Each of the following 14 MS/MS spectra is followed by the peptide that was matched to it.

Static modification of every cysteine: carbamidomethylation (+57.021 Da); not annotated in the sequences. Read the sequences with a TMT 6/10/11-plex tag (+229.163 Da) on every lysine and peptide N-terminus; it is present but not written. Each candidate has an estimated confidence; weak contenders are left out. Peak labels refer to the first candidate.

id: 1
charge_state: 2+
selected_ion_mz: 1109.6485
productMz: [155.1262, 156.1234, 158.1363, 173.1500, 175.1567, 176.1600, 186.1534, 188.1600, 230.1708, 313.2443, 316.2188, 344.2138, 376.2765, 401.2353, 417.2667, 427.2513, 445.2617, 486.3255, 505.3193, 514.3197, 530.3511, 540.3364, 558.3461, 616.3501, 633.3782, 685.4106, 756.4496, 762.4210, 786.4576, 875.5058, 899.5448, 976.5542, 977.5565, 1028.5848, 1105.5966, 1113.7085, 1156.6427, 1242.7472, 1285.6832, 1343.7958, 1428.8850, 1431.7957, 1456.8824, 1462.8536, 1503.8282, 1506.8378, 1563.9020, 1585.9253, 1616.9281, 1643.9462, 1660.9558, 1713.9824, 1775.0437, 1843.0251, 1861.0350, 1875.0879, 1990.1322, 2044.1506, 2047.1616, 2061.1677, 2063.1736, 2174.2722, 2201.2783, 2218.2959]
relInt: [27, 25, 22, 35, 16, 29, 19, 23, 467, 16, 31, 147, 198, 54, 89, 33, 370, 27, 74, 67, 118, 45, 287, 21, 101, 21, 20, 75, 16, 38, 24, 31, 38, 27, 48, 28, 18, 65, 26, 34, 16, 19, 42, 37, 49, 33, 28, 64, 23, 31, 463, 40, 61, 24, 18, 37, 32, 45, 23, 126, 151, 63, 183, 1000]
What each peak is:
- y1, 376.2765
- y2, 505.3193
- y3, 633.3782
- y4, 762.4210
- y5, 875.5058
- y6, 976.5542
- y7, 1105.5966
- y8, 1462.8536
- y9, 1563.9020
- y10, 1660.9558
- y12, 1875.0879
- b1, 344.2138
- b2, 445.2617
- b3, 558.3461
- b5, 756.4496
- b6, 1113.7085
- b7, 1242.7472
- b8, 1343.7958
- b9, 1456.8824
- b10, 1585.9253
- b11, 1713.9824
- b12, 1843.0251
- y3-NH3, 616.3501
- b2-H2O, 427.2513
- b3-H2O, 540.3364
- a1, 316.2188
- a2, 417.2667
- a3, 530.3511
- a9, 1428.8850
- precursor, 2218.2959
- int(PTKE), 685.4106
- int(PTKET), 786.4576
- int(PTKETI), 899.5448
- intact tag, 230.1708
- y6 M+1, 977.5565
Best candidate: NTLPTKETIEQEK
Assignment confidence: 0.99
Other contenders: n/a
Modified residues: only the fixed ones
Precursor mass error: -0.0 ppm
Matched intensity: 76%
Source protein: Thymosin beta-10 (TMSB10, P63313)
Location: 27-39

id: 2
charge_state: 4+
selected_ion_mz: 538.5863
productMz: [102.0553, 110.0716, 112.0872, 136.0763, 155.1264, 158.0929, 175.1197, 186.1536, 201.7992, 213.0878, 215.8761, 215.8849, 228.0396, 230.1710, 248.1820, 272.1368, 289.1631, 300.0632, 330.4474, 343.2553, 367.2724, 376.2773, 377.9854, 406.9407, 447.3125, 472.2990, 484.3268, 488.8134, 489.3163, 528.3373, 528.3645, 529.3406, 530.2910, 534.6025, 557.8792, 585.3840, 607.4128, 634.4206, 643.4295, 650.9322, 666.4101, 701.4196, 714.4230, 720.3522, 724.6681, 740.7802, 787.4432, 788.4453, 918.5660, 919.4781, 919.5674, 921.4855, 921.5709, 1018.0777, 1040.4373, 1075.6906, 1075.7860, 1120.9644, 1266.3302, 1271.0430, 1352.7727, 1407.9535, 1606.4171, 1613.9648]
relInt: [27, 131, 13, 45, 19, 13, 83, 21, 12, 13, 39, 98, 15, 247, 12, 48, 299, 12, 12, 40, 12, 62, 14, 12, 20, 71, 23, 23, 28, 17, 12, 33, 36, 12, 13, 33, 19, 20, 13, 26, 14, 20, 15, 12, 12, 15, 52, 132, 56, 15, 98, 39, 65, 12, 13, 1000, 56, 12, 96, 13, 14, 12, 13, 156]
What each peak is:
- y1, 175.1197
- y5²⁺, 557.8792
- y6²⁺, 607.4128
- y7²⁺, 650.9322
- b1, 343.2553
- b2, 472.2990
- b3, 585.3840
- b4, 714.4230
- y1-NH3, 158.0929
- imm E, 102.0553
- imm H, 110.0716
- imm R-NH3, 112.0872
- intact tag, 230.1710
Best candidate: LEIEHSVPKKQR
Assignment confidence: 0.90
Other contenders: n/a
Modified residues: only the fixed ones
Precursor mass error: +0.8 ppm
Matched intensity: 20%
Source protein: Insulin-like growth factor 2 mRNA-binding protein 1 (IGF2BP1, Q9NZI8)
Location: 68-79

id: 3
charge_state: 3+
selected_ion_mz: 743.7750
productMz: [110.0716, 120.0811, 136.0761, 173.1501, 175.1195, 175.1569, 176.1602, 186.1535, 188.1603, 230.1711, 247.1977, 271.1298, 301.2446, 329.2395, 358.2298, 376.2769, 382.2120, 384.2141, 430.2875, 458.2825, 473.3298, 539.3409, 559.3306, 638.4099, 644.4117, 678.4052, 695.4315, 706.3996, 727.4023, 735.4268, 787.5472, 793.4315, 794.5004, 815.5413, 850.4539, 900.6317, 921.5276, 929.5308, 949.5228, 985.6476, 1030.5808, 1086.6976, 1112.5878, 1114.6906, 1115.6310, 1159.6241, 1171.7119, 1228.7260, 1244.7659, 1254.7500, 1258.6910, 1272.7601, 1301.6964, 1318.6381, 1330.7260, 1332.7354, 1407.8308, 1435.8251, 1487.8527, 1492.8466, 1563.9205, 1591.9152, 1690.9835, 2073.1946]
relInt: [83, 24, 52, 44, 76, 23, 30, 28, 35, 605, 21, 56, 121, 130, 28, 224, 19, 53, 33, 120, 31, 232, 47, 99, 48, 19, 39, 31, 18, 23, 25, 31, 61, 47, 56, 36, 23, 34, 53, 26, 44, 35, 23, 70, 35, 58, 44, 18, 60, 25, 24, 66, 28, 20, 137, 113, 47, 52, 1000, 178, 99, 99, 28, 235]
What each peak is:
- y1, 376.2769
- y2, 539.3409
- y3, 638.4099
- y5, 794.5004
- y8, 1115.6310
- y10, 1301.6964
- b1, 329.2395
- b2, 458.2825
- b3, 815.5413
- b5, 985.6476
- b6, 1114.6906
- b7, 1171.7119
- b8, 1272.7601
- b9, 1435.8251
- b10, 1492.8466
- b11, 1591.9152
- b12, 1690.9835
- b8-H2O, 1254.7500
- a1, 301.2446
- a2, 430.2875
- a3, 787.5472
- a6, 1086.6976
- a8, 1244.7659
- a9, 1407.8308
- a11, 1563.9205
- imm Y, 136.0761
- intact tag, 230.1711
Best candidate: VEKIGEGTYGVVYK
Assignment confidence: 0.99
Other contenders: n/a
Modified residues: only the fixed ones
Precursor mass error: +0.3 ppm
Matched intensity: 50%

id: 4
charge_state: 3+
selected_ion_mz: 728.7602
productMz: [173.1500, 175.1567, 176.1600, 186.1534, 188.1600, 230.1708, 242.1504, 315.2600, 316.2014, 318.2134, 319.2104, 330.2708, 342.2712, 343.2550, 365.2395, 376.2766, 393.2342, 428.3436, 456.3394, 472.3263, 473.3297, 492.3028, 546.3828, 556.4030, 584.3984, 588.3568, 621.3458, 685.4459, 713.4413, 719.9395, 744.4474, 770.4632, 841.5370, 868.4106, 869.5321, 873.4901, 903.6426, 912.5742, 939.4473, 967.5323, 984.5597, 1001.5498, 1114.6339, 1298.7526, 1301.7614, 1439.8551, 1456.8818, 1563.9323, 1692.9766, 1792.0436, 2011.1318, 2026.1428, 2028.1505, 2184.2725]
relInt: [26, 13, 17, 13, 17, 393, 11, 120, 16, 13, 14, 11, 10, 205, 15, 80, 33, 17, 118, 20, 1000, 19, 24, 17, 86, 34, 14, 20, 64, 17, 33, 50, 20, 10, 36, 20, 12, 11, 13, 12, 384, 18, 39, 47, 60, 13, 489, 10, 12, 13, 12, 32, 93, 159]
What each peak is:
- y1, 376.2766
- y3, 546.3828
- y4, 903.6426
- y10, 1563.9323
- y11, 1692.9766
- y12, 1792.0436
- b1, 393.2342
- b2, 492.3028
- b3, 621.3458
- b5, 868.4106
- b6, 939.4473
- a1, 365.2395
- precursor, 2184.2725
- intact tag, 230.1708
Best candidate: YVECSALTQKGLK
Assignment confidence: 0.90
Other contenders: n/a
Modified residues: only the fixed ones
Precursor mass error: -0.2 ppm
Matched intensity: 20%

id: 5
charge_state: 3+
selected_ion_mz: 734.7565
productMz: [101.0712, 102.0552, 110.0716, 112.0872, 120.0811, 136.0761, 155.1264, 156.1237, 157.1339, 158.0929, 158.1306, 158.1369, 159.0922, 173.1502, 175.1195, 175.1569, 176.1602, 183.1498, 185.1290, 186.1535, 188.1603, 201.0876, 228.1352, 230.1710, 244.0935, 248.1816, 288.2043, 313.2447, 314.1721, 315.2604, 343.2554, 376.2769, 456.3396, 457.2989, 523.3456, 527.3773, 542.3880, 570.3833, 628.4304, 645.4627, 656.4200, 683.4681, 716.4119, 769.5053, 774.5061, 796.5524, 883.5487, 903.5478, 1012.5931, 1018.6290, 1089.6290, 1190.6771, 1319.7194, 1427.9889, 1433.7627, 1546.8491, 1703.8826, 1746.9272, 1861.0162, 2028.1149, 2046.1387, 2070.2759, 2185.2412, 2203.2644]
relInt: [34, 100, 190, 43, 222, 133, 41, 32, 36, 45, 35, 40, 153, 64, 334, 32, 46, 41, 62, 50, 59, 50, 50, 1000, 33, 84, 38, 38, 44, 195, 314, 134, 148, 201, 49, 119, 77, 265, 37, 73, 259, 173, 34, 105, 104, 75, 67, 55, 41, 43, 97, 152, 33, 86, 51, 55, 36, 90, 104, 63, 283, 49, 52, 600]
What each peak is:
- y1, 175.1195
- y2, 288.2043
- y3, 645.4627
- y4, 774.5061
- y5, 903.5478
- y6, 1089.6290
- y7, 1190.6771
- y8, 1319.7194
- y9, 1433.7627
- y10, 1546.8491
- y12, 1746.9272
- b1, 343.2554
- b2, 456.3396
- b3, 527.3773
- b4, 656.4200
- b5, 769.5053
- b6, 883.5487
- b7, 1012.5931
- y1-NH3, 158.0929
- y3-NH3, 628.4304
- a1, 315.2604
- int(IAE), 314.1721
- imm E, 102.0552
- imm R-NH3, 112.0872
- imm W, 159.0922
- intact tag, 230.1710
Best candidate: IIAELNETWEEKLR
Assignment confidence: 0.99
Other contenders: n/a
Modified residues: only the fixed ones
Precursor mass error: +0.7 ppm
Matched intensity: 50%

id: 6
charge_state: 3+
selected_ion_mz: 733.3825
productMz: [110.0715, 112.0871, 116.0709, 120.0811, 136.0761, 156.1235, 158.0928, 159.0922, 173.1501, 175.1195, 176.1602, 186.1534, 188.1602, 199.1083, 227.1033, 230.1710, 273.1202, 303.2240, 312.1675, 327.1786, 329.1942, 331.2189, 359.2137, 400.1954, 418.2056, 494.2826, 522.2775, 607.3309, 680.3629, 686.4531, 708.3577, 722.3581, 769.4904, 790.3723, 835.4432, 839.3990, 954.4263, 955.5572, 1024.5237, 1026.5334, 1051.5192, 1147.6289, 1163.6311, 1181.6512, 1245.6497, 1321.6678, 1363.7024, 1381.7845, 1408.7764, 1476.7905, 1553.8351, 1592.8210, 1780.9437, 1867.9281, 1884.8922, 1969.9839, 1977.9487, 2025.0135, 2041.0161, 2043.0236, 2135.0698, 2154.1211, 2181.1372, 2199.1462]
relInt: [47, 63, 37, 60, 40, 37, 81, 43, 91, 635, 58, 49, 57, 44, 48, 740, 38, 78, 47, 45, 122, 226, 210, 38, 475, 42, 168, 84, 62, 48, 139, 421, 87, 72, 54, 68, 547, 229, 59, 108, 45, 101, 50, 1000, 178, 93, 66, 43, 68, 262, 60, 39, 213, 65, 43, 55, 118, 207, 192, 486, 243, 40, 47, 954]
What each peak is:
- y1, 175.1195
- y3, 418.2056
- y7, 790.3723
- y8, 1147.6289
- y10, 1363.7024
- y11, 1476.7905
- y14, 1867.9281
- b1, 331.2189
- b3, 607.3309
- b4, 722.3581
- b5, 835.4432
- b7, 1051.5192
- b8, 1408.7764
- b12, 1780.9437
- y1-NH3, 158.0928
- y2-NH3, 273.1202
- y3-H2O, 400.1954
- a1, 303.2240
- imm R-NH3, 112.0871
- imm F, 120.0811
- intact tag, 230.1710
Best candidate: TFEDISEKGSLDQDR
Assignment confidence: 0.99
Other contenders: n/a
Modified residues: only the fixed ones
Precursor mass error: -0.5 ppm
Matched intensity: 38%
Source protein: Glutathione synthetase (GSS, P48637)
Location: 238-252

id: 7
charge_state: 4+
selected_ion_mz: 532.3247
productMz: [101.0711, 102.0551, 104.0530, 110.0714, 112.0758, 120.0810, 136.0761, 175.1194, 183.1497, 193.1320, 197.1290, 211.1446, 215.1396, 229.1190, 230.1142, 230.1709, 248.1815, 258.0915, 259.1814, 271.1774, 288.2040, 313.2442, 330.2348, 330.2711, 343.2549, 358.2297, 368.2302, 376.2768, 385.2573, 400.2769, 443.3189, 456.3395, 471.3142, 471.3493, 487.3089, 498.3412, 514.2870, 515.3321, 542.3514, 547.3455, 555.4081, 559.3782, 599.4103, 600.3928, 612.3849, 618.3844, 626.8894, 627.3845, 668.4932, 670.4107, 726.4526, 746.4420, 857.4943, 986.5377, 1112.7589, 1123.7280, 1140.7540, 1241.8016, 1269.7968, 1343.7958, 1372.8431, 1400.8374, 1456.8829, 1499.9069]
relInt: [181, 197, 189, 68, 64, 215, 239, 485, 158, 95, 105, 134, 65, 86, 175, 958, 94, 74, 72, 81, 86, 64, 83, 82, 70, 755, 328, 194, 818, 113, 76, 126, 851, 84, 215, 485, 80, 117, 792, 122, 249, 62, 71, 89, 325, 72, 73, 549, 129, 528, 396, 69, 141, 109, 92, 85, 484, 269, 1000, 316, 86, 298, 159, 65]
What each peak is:
- y1, 175.1194
- y2, 288.2040
- y3, 385.2573
- y3²⁺, 193.1320
- y4, 498.3412
- y5, 627.3845
- y6, 726.4526
- y7, 857.4943
- y8, 986.5377
- y9, 1343.7958
- y10, 1456.8829
- b1, 358.2297
- b2, 471.3142
- b3, 542.3514
- b4, 670.4107
- b6, 1140.7540
- b7, 1269.7968
- b8, 1400.8374
- b9, 1499.9069
- y2-NH3, 271.1774
- y3-NH3, 368.2302
- b6-NH3, 1123.7280
- b7-NH3²⁺, 626.8894
- a1, 330.2348
- a2, 443.3189
- a6, 1112.7589
- a7, 1241.8016
- a8, 1372.8431
- int(LP-CO), 183.1497
- int(LP), 211.1446
- int(VE), 229.1190
- int(IK), 471.3493
- int(KE), 487.3089
- int(QIK), 599.4103
- int(IKE), 600.3928
- imm Q, 101.0711
- imm E, 102.0551
- imm M, 104.0530
- intact tag, 230.1709
Best candidate: QLAQIKEMVELPLR
Assignment confidence: 0.99
Other contenders: n/a
Modified residues: only the fixed ones
Precursor mass error: -0.1 ppm
Matched intensity: 80%
Source protein: Transitional endoplasmic reticulum ATPase (VCP, P55072)
Location: 212-225

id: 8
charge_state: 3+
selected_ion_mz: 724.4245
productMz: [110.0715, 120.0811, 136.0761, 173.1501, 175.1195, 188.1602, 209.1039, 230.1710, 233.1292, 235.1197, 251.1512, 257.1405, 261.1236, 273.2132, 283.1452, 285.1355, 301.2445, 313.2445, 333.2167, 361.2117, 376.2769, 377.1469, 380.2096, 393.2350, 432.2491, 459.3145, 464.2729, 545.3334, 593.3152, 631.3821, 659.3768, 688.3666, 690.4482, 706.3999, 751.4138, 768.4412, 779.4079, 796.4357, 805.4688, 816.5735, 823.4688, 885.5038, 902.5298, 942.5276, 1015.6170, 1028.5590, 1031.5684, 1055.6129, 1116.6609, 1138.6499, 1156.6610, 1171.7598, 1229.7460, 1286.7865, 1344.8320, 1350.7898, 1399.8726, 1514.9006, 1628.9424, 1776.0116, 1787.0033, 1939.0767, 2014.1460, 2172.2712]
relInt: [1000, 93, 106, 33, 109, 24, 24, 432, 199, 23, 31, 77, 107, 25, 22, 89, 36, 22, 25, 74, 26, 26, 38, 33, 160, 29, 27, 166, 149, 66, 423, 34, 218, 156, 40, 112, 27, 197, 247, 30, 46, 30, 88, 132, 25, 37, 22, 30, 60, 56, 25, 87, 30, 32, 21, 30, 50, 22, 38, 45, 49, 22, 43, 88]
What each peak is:
- y1, 175.1195
- y4, 690.4482
- y6, 902.5298
- y7, 1015.6170
- y8, 1116.6609
- y9, 1229.7460
- b1, 393.2350
- b2, 464.2729
- b3, 593.3152
- b4, 706.3999
- b5, 805.4688
- b6, 942.5276
- b7, 1055.6129
- b8, 1156.6610
- y6-NH3, 885.5038
- b8-H2O, 1138.6499
- int(HL), 251.1512
- int(TK), 459.3145
- imm H, 110.0715
- imm Y, 136.0761
- intact tag, 230.1710
Best candidate: YAEIVHLTLPDGTKR
Assignment confidence: 0.99
Other contenders: n/a
Modified residues: only the fixed ones
Precursor mass error: +0.0 ppm
Matched intensity: 51%
Source protein: V-type proton ATPase subunit B, brain isoform (ATP6V1B2, P21281)
Location: 68-82

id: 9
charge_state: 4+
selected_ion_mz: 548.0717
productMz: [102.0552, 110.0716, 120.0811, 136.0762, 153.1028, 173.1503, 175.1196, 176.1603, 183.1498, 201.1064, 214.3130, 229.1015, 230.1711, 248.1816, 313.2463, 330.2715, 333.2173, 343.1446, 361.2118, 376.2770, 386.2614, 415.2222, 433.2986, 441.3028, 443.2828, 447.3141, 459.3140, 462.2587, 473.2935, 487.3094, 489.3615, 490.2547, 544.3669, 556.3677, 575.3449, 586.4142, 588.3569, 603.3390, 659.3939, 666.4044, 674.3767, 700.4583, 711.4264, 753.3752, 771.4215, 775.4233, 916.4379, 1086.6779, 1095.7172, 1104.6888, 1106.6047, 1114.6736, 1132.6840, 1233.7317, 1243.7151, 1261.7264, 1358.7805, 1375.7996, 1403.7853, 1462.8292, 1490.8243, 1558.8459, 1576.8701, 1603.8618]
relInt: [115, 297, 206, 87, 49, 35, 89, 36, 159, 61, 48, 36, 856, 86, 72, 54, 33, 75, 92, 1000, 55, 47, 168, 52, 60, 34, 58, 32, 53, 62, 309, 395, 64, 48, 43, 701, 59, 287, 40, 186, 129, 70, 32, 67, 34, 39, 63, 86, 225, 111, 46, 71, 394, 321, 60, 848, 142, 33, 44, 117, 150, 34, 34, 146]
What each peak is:
- y1, 376.2770
- y2, 489.3615
- y3, 586.4142
- y4, 700.4583
- b1, 361.2118
- b2, 490.2547
- b3, 603.3390
- b4, 674.3767
- b5, 775.4233
- b6, 1132.6840
- b7, 1261.7264
- b8, 1358.7805
- b10, 1603.8618
- b6-H2O, 1114.6736
- b7-H2O, 1243.7151
- a1, 333.2173
- a2, 462.2587
- a3, 575.3449
- a6, 1104.6888
- a7, 1233.7317
- int(PM-CO), 201.1064
- int(PM), 229.1015
- int(PMN), 343.1446
- int(EIAT), 415.2222
- int(TK-H2O), 441.3028
- int(TK), 459.3140
- int(KE), 487.3094
- int(TKE), 588.3569
- int(ATKE), 659.3939
- imm E, 102.0552
- intact tag, 230.1711
Best candidate: MEIATKEPMNPIK
Assignment confidence: 0.99
Other contenders: n/a
Modified residues: only the fixed ones
Precursor mass error: +0.4 ppm
Matched intensity: 70%
Source protein: Inorganic pyrophosphatase 2, mitochondrial (PPA2, Q9H2U2)
Location: 106-118

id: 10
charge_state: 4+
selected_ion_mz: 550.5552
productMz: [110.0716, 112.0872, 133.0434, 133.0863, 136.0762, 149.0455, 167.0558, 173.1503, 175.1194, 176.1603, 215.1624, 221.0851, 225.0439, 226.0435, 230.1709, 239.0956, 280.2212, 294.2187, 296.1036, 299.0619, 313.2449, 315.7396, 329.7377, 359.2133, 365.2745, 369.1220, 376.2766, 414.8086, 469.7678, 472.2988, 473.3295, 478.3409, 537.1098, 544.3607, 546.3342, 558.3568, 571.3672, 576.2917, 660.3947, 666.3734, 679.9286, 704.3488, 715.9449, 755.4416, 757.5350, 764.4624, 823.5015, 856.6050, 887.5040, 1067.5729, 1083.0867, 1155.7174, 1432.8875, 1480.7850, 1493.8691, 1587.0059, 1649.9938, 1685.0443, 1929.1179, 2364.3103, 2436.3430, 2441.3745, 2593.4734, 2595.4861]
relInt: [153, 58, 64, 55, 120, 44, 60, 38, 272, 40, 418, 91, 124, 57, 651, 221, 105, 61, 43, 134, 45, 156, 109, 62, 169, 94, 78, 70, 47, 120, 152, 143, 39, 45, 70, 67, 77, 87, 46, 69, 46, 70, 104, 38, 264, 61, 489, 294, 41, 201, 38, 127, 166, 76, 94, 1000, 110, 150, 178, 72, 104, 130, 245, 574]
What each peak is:
- y1, 175.1194
- y4, 576.2917
- y5, 704.3488
- b1, 359.2133
- b2, 472.2988
- b3, 571.3672
- b7-CH4SO, 1155.7174
- imm H, 110.0716
- imm R-NH3, 112.0872
- imm Y, 136.0762
- intact tag, 230.1709
Best candidate: EIVSGM[Oxidation]KYIQHTYR
Assignment confidence: 0.90
Other contenders: n/a
Modified residues: oxidation on M6
Precursor mass error: -0.3 ppm
Matched intensity: 19%
Source protein: Rho GDP-dissociation inhibitor 1 (ARHGDIA, P52565)
Location: 121-134

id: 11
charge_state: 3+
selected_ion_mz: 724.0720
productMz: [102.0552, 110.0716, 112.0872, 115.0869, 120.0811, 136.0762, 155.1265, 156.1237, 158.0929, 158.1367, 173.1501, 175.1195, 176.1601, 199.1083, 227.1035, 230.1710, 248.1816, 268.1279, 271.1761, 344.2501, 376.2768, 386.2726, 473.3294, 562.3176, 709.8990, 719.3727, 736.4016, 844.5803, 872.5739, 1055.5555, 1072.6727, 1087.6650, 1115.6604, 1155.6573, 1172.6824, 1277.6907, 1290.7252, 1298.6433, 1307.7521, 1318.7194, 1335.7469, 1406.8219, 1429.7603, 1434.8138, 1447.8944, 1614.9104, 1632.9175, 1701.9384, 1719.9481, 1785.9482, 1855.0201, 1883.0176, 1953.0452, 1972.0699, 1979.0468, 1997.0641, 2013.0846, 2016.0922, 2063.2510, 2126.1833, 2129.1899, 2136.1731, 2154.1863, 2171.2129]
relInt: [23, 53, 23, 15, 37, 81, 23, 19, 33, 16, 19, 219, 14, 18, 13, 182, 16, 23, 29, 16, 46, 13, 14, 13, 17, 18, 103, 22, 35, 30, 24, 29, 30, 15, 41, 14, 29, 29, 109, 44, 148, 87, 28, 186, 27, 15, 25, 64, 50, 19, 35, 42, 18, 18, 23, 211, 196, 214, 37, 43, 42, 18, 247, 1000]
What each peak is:
- y1, 175.1195
- y6, 736.4016
- y9, 1055.5555
- y12, 1298.6433
- b1, 386.2726
- b3, 872.5739
- b6, 1115.6604
- b7, 1172.6824
- b8, 1335.7469
- b9, 1434.8138
- b11, 1632.9175
- b12, 1719.9481
- b13, 1883.0176
- y1-NH3, 158.0929
- y2-NH3, 271.1761
- y6-NH3, 719.3727
- b7-NH3, 1155.6573
- b8-NH3, 1318.7194
- b11-H2O, 1614.9104
- b12-H2O, 1701.9384
- a3, 844.5803
- a6, 1087.6650
- a8, 1307.7521
- a9, 1406.8219
- a13, 1855.0201
- imm E, 102.0552
- imm R-NH3, 112.0872
- imm Y, 136.0762
- intact tag, 230.1710
Best candidate: RKEGGEGYVPTSYLR
Assignment confidence: 0.99
Other contenders: n/a
Modified residues: only the fixed ones
Precursor mass error: -0.3 ppm
Matched intensity: 41%
Source protein: Cdc42-interacting protein 4 (TRIP10, Q15642)
Location: 583-597

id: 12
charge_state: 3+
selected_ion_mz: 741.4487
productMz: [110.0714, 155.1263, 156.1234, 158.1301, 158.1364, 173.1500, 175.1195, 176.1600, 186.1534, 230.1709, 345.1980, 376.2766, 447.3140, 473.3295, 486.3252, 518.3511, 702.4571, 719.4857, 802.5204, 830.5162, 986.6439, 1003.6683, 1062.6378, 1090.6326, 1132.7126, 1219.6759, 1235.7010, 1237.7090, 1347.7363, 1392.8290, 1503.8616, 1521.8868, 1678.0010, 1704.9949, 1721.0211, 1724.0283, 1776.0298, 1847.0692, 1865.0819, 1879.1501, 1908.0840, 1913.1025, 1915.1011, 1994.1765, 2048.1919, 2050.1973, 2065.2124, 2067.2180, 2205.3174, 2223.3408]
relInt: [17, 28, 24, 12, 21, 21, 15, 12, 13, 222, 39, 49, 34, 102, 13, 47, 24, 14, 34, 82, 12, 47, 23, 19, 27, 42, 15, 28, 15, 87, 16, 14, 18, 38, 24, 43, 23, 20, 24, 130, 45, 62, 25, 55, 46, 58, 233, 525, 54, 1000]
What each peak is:
- y1, 376.2766
- y2, 447.3140
- y3, 518.3511
- y5, 1003.6683
- y6, 1132.7126
- y8, 1392.8290
- b1, 345.1980
- b2, 702.4571
- b3, 830.5162
- b5, 1090.6326
- b6, 1219.6759
- b7, 1347.7363
- b8, 1704.9949
- b9, 1776.0298
- b10, 1847.0692
- y5-NH3, 986.6439
- y9-NH3, 1503.8616
- a3, 802.5204
- a5, 1062.6378
- intact tag, 230.1709
Best candidate: DKQPYEQKAAK
Assignment confidence: 0.99
Other contenders: n/a
Modified residues: only the fixed ones
Precursor mass error: +0.0 ppm
Matched intensity: 25%
Source protein: High mobility group protein B2 (HMGB2, P26583)
Location: 140-150

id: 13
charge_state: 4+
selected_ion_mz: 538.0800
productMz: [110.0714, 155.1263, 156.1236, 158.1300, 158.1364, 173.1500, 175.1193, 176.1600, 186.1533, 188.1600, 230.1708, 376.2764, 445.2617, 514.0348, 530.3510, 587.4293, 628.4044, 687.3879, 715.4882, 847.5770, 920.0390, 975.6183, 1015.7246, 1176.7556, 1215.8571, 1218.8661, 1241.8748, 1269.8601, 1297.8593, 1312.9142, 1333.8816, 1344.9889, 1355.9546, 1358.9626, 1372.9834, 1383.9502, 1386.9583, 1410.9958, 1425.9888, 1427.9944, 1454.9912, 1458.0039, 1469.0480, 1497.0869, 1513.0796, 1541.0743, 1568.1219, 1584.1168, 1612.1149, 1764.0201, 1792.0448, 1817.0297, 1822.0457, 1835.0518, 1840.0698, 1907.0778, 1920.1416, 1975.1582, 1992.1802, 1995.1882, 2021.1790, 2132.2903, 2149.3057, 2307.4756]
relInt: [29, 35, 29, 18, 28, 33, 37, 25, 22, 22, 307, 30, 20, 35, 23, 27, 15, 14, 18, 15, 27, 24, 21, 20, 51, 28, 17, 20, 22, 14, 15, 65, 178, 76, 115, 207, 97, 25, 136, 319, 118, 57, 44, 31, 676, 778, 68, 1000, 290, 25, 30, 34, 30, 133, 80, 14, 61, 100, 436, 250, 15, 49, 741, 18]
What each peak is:
- y1, 376.2764
- y3, 847.5770
- y5, 1333.8816
- b2, 445.2617
- b4, 687.3879
- a3, 530.3510
- precursor, 2149.3057
- intact tag, 230.1708
Best candidate: SQLEEKENKK
Assignment confidence: 0.90
Other contenders: n/a
Modified residues: only the fixed ones
Precursor mass error: -0.8 ppm
Matched intensity: 16%
Source protein: Cystatin-B (CSTB, P04080)
Location: 25-34

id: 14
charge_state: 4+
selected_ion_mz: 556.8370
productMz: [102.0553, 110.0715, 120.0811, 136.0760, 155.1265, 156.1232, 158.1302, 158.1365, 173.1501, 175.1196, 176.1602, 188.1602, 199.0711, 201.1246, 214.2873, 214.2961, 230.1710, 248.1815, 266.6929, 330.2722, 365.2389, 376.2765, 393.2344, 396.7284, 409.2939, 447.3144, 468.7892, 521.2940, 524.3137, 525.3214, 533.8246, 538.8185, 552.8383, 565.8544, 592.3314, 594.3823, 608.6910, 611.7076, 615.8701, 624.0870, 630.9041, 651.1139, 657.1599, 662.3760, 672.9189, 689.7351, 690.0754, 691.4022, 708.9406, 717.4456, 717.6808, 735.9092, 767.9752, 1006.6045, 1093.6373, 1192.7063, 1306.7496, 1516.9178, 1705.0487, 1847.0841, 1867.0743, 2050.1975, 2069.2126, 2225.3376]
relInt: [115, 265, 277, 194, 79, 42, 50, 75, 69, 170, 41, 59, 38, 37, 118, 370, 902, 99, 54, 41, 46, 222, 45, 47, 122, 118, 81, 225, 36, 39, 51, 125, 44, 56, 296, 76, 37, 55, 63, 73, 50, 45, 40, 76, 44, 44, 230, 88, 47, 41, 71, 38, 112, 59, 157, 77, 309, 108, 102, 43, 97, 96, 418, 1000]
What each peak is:
- y1, 376.2765
- y2²⁺, 266.6929
- y6²⁺, 630.9041
- b1, 393.2344
- b2, 521.2940
- b3, 592.3314
- b4, 691.4022
- y5-NH3²⁺, 565.8544
- y7-NH3²⁺, 672.9189
- y9-NH3, 1516.9178
- a1, 365.2389
- imm E, 102.0553
- imm Y, 136.0760
- intact tag, 230.1710
Best candidate: YQAVTATLEEKRK
Assignment confidence: 0.99
Other contenders: n/a
Modified residues: only the fixed ones
Precursor mass error: -0.3 ppm
Matched intensity: 29%

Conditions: The sample was taken from Homo sapiens. Protease for the digest: trypsin. These spectra were measured on Q Exactive HF-X. The peak lists were processed by MaxQuant, which moves fragments of known charge to their 1+ m/z.